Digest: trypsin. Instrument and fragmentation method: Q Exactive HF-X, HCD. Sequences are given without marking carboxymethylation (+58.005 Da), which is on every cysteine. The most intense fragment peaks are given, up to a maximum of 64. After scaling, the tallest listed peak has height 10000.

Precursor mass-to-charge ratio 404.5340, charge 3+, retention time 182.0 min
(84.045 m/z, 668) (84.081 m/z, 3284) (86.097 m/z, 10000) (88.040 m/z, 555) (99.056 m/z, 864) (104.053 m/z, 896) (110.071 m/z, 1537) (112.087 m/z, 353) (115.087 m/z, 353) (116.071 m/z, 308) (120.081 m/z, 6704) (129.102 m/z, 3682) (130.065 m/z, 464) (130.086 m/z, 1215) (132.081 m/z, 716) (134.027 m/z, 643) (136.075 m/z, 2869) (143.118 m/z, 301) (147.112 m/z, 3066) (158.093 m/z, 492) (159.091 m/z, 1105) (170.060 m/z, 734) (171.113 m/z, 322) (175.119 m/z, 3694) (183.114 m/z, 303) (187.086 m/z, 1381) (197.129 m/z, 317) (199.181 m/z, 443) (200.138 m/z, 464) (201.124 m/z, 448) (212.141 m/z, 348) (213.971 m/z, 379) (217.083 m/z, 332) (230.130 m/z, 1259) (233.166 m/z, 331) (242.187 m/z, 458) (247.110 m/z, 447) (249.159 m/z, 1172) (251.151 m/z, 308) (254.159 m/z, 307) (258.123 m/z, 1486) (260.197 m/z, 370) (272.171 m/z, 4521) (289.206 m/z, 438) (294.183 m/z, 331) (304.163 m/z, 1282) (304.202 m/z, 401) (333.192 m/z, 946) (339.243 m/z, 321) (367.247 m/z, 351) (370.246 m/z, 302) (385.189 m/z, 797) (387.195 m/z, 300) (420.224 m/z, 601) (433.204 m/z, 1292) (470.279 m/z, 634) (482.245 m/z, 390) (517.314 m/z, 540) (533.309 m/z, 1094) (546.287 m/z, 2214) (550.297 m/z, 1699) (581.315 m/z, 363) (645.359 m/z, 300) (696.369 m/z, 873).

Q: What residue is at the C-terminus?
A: R (arginine).

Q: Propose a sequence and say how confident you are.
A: KLQFFCDPR (98%)

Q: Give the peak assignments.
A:
ion	m/z
Q-NH3 immonium	84.045
K-NH3 immonium	84.081
L/I immonium	86.097
D immonium	88.040
R-NH3 immonium	112.087
F immonium	120.081
y1-NH3	158.093
y1	175.119
b2	242.187
y2-H2O	254.159
y2	272.171
b3	370.246
y3	387.195
b4	517.314

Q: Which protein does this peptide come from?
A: Acylglycerol kinase, mitochondrial (AGK, U3CSI9, Callithrix jacchus), residues 403 to 411.